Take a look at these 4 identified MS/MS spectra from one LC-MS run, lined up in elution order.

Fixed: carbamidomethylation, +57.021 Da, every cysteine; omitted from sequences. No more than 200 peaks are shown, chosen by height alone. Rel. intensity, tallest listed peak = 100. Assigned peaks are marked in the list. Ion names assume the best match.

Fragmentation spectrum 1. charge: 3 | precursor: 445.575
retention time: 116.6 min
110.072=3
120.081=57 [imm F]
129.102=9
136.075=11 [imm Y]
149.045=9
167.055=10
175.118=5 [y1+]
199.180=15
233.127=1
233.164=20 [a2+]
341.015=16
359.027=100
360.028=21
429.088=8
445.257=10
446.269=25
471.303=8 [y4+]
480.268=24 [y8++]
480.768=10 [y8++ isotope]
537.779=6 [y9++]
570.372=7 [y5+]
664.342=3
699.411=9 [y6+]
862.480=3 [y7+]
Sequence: FLDPYEVAKPR, probability 99%
Observed mass: 1333.703 Da

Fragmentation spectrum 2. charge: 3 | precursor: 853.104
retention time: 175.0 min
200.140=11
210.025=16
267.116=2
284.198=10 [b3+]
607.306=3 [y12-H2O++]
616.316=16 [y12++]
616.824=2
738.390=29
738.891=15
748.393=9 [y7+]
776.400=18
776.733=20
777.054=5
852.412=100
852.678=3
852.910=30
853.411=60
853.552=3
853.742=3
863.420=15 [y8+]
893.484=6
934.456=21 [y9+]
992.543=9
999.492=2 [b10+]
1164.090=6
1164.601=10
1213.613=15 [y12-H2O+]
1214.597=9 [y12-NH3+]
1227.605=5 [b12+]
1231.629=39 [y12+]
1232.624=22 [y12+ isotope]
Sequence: AVLVACAEQGLDVPTVADSQSLTGR, probability 90%
Observed mass: 2556.290 Da

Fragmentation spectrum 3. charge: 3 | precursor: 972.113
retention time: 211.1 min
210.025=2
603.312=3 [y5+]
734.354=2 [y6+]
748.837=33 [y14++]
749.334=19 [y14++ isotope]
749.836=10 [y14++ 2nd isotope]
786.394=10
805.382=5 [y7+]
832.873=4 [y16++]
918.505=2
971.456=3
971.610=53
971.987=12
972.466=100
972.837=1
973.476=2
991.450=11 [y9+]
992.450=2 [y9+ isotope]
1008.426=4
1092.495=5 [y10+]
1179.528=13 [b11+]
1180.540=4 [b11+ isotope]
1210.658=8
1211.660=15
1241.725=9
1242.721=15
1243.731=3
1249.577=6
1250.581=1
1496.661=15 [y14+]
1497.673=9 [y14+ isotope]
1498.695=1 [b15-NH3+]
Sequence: YNGVEAM(+15.99)EVLGAPAPGYSTGEAMAEVER, probability 90%
Observed mass: 2913.317 Da

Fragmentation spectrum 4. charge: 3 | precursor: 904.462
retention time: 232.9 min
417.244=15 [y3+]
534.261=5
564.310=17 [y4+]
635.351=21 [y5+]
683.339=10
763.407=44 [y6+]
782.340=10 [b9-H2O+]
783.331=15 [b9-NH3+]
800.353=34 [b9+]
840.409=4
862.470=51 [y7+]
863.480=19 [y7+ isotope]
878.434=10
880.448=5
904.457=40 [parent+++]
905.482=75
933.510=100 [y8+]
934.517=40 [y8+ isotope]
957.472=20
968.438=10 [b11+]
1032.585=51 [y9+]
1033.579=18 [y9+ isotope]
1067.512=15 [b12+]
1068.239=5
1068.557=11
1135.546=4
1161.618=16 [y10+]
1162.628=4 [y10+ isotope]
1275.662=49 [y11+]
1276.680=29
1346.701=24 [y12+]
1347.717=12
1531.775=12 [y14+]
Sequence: QAAEAGNSAPAVLNAANEVAVQAFLER, probability 99%
Observed mass: 2710.364 Da

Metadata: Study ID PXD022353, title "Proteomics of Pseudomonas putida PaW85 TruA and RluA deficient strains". Species of origin: Pseudomonas putida KT2440. Sample details: strain: PaW85 (KT2440 isogenic); material: whole cells; genotype: wild type; medium: M9 glucose + casamino acids; time: mid-log phase. The enzyme used for digestion was trypsin. The instrument was LTQ Orbitrap XL.